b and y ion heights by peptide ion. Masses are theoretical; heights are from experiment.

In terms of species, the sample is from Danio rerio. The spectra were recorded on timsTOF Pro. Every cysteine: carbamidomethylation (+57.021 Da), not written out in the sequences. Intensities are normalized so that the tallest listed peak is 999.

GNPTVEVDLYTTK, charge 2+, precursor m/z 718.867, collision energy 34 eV
248.160   328 "y(2)"; 269.124   66 "b(3)"; 349.208   904 "y(3)"; 370.172   190 "b(4)"; 469.241   890 "b(5)"; 512.271   387 "y(4)";
598.283   66 "b(6)"; 625.356   95 "y(5)"; 697.352   306 "b(7)"; 740.383   999 "y(6)"; 812.378   416 "b(8)"; 839.451   379 "y(7)";
968.494   700 "y(8)"; 1067.562   197 "y(9)"; 1168.610   241 "y(10)"; 1265.662   160 "y(11)"

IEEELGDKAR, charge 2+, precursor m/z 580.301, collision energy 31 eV
243.134   610 "b(2)"; 246.156   88 "y(2)"; 372.177   295 "b(3)"; 374.251   999 "y(3)"; 489.278   36 "y(4)"; 501.219   182 "b(4)";
546.299   464 "y(5)"; 614.303   61 "b(5)"; 659.383   168 "y(6)"; 786.352   113 "b(7)"; 788.426   141 "y(7)"; 914.447   102 "b(8)";
917.469   201 "y(8)"; 1046.511   55 "y(9)"

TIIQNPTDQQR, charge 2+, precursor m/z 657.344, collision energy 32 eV
215.139   61 "b(2)"; 303.178   204 "y(2)"; 328.223   186 "b(3)"; 431.236   120 "y(3)"; 456.282   150 "b(4)"; 546.263   367 "y(4)";
570.325   362 "b(5)"; 647.311   110 "y(5)"; 744.363   999 "y(6)"; 858.406   479 "y(7)"; 883.452   87 "b(8)"; 986.465   125 "y(8)";
1099.549   122 "y(9)"

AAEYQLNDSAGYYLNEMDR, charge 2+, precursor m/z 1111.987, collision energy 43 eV
272.124   577 "b(3)"; 290.146   884 "y(2)"; 421.186   115 "y(3)"; 435.187   999 "b(4)"; 550.229   448 "y(4)"; 563.246   461 "b(5)";
664.272   371 "y(5)"; 676.330   307 "b(6)"; 777.356   551 "y(6)"; 790.373   589 "b(7)"; 905.400   602 "b(8)"; 940.419   141 "y(7)";
992.432   435 "b(9)"; 1063.469   128 "b(10)"; 1103.483   577 "y(8)"; 1160.504   563 "y(9)"; 1231.541   295 "y(10)"; 1283.554   615 "b(12)";
1318.573   141 "y(11)"

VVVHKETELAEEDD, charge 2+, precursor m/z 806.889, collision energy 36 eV
249.072   584 "y(2)"; 298.213   138 "b(3)"; 378.114   722 "y(3)"; 435.271   799 "b(4)"; 507.157   784 "y(4)"; 563.366   522 "b(5)";
578.194   999 "y(5)"; 691.278   138 "y(6)"; 692.409   476 "b(6)"; 793.457   369 "b(7)"; 921.368   353 "y(8)"; 922.499   415 "b(8)";
1035.583   277 "b(9)"; 1050.411   676 "y(9)"; 1106.620   784 "b(10)"; 1178.506   907 "y(10)"; 1235.663   753 "b(11)"; 1315.565   615 "y(11)";
1414.633   569 "y(12)"

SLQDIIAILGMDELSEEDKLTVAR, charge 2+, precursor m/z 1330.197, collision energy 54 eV
246.156   428 "y(2)"; 329.182   337 "b(3)"; 345.224   272 "y(3)"; 444.209   480 "b(4)"; 446.272   298 "y(4)"; 557.293   779 "b(5)";
559.356   311 "y(5)"; 670.377   830 "b(6)"; 687.451   117 "y(6)"; 741.414   661 "b(7)"; 802.478   260 "y(7)"; 854.498   999 "b(8)";
931.521   545 "y(8)"; 967.582   584 "b(9)"; 1024.604   350 "b(10)"; 1147.595   363 "y(10)"; 1389.722   350 "y(12)"

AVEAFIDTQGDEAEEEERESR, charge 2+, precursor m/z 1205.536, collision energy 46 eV
518.261   244 "b(5)"; 547.295   901 "y(4)"; 631.345   512 "b(6)"; 676.337   512 "y(5)"; 1032.500   244 "b(10)"; 1147.527   999 "b(11)";
1263.545   219 "y(10)"; 1378.572   609 "y(11)"

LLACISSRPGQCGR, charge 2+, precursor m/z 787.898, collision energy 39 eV
227.175   406 "b(2)"; 298.213   422 "b(3)"; 392.171   244 "y(3)"; 458.243   552 "b(4)"; 520.230   187 "y(4)"; 571.327   430 "b(5)";
577.251   268 "y(5)"; 658.359   317 "b(6)"; 674.304   999 "y(6)"; 830.405   171 "y(7)"; 901.492   333 "b(8)"; 917.437   73 "y(8)";
998.545   73 "b(9)"; 1004.469   227 "y(9)"; 1277.584   73 "y(11)"